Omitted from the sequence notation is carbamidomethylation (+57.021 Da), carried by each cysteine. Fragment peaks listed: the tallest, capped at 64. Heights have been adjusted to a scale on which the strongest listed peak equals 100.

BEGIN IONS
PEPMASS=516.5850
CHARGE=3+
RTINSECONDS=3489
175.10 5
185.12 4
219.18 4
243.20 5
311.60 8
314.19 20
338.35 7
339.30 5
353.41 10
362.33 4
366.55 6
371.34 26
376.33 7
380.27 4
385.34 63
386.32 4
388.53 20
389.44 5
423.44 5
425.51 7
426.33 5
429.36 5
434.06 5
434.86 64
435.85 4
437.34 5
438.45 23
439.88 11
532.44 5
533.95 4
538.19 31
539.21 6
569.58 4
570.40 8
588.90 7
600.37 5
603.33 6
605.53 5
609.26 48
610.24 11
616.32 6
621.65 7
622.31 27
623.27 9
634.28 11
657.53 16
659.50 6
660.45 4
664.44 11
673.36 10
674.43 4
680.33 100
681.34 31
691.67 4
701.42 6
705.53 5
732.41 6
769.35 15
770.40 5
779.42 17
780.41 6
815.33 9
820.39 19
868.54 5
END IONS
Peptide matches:
* M[Oxidation]SHLHFVAAEAYR [secure]
Mass error: -1.2 ppm | Intensity explained: 61% | Backbone bonds with an ion: 10 of 12 | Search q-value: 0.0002 | Protein: Putative UDP-N-acetylglucosamine-2-epimerase NeuC (neuC, Q6MMF3) | Measured neutral mass: 1546.733 Da | Order not fixed by the main ion series: M1-S2, A11-Y12
Assigned peaks:
175.10,y_1
538.19,y_4
609.26,y_5
680.33,y_6
779.42,y_7
532.44,y_9(2+)
588.90,y_10(2+)
657.53,y_11(2+)
622.31,b_5
769.35,b_6
385.34,b_6(2+)
868.54,b_7
434.86,b_7(2+)
314.19,b_8(3+)
570.40,b_10(2+)
539.21,y_4 13C
610.24,y_5 13C
623.27,b_5 13C
681.34,y_6 13C
770.40,b_6 13C
780.41,y_7 13C

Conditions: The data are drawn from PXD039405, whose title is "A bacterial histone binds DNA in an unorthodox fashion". Recorded for this sample: organism: Bdellovibrio bacteriovorus; material: cells; extract: sucrose gradient top fraction (soluble cytosolic proteins); method: LTQ Orbitrap Velos, CID, 120 min stepped gradient. Protease for the digest: trypsin. The fragments were produced by CID. The fragment scans are low resolution (about ±0.5 m/z).